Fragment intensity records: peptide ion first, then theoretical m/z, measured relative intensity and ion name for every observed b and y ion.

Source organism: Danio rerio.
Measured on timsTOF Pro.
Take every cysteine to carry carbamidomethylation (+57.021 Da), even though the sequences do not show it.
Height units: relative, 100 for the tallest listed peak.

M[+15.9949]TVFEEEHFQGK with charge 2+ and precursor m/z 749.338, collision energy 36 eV
249.090  28 b2
332.193  100 y3
348.159  72 b3
479.261  32 y4
616.320  53 y5
624.270  12 b5
745.363  38 y6
874.405  76 y7
1019.414  35 b8
1150.516  47 y9
1294.541  12 b10

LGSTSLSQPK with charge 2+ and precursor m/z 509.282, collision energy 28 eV
244.166  100 y2
258.145  26 b3
359.193  8 b4
372.224  44 y3
446.225  32 b5
459.256  80 y4
559.309  61 b6
572.340  64 y5
646.341  16 b7
659.372  87 y6
760.420  53 y7
774.399  19 b8
847.452  68 y8
904.473  81 y9

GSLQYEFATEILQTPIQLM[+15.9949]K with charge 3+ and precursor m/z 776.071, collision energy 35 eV
258.145  10 b3
268.149  35 y4++
294.148  47 y2
373.217  100 y6++
386.203  42 b4
407.232  52 y3
423.741  34 y7++
487.771  19 y8++
535.291  7 y4
544.313  40 y9++
549.267  26 b5
648.375  20 y5
665.376  50 y11++
678.309  42 b6
745.428  31 y6
751.418  36 y13++
825.378  29 b7
846.475  8 y7
896.415  43 b8
974.534  26 y8
997.463  18 b9
1087.618  35 y9
1126.505  14 b10
1239.589  7 b11
1430.792  9 y12

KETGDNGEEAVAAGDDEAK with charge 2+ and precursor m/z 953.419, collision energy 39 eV
347.193  100 y3
359.193  81 b3
462.219  25 y4
531.241  21 b5
634.268  65 y6
645.284  52 b6
705.305  52 y7
776.342  67 y8
831.348  46 b8
875.411  52 y9
946.448  40 y10
960.391  77 b9
1031.428  37 b10
1075.490  46 y11
1130.496  77 b11
1204.533  19 y12

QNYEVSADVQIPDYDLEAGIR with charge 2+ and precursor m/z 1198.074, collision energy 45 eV
243.109  45 b2
288.203  44 y2
345.224  10 y3
406.172  85 b3
416.262  57 y4
535.215  96 b4
545.304  40 y5
634.283  95 b5
658.388  44 y6
721.315  42 b6
773.415  31 y7
792.352  17 b7
907.379  69 b8
936.479  40 y8
1006.448  35 b9
1134.506  50 b10
1148.558  100 y10
1247.590  78 b11
1261.642  40 y11
1389.701  12 y12
1459.670  19 b13
1488.769  11 y13

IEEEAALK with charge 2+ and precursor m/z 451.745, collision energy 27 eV
243.134  51 b2
260.197  100 y2
331.234  52 y3
372.177  18 b3
402.271  21 y4
531.314  19 y5
572.256  8 b5
643.293  28 b6
660.356  19 y6
789.399  19 y7

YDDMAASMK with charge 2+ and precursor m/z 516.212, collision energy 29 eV
278.153  9 y2
279.098  50 b2
365.185  9 y3
394.124  78 b3
436.222  27 y4
507.260  100 y5
525.165  56 b4
596.202  33 b5
638.300  21 y6
667.239  12 b6
753.327  61 y7
754.271  26 b7
868.354  56 y8

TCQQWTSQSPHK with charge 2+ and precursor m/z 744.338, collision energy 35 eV
262.086  42 b2
381.224  80 y3
390.144  49 b3
468.257  22 y4
518.203  87 b4
596.315  95 y5
683.347  69 y6
704.282  20 b5
784.395  100 y7
805.330  42 b6
970.474  18 y8
1020.420  40 b8
1098.533  33 y9
1107.452  58 b9
1226.591  49 y10

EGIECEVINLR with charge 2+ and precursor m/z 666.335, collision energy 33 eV
288.203  9 y2
300.155  21 b3
402.246  100 y3
429.198  34 b4
515.330  43 y4
614.398  21 y5
743.441  16 y6
903.472  53 y7
1032.514  9 y8
1145.598  39 y9

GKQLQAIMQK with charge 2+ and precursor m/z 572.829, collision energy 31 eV
275.171  16 y2
314.182  56 b3
406.212  19 y3
427.266  100 b4
519.296  68 y4
555.325  53 b5
590.333  93 y5
626.362  49 b6
718.392  54 y6
739.446  19 b7
831.476  40 y7
959.534  19 y8
998.545  16 b9

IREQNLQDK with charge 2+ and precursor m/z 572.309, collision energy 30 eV
262.140  9 y2
390.198  35 y3
399.235  32 b3
503.282  7 y4
527.294  55 b4
617.325  7 y5
641.337  58 b5
745.384  7 y6
754.421  100 b6
874.427  58 y7
882.479  31 b7
997.506  19 b8
1030.528  15 y8

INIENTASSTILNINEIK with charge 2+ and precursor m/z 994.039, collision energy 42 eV
228.134  37 b2
260.197  100 y2
341.218  32 b3
389.239  58 y3
470.261  44 b4
503.282  58 y4
584.304  26 b5
616.366  35 y5
685.352  20 b6
730.409  33 y6
756.389  38 b7
843.421  12 b8
843.493  21 y7
956.578  12 y8
1057.625  58 y9
1144.657  40 y10
1231.689  24 y11

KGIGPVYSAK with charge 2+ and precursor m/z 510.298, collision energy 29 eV
218.150  24 y2
299.208  44 b3
305.182  83 y3
356.229  71 b4
453.282  36 b5
468.245  81 y4
552.350  51 b6
567.314  29 y5
664.366  19 y6
715.414  100 b7
721.388  91 y7
802.446  18 b8
834.472  50 y8
873.483  46 b9
891.493  90 y9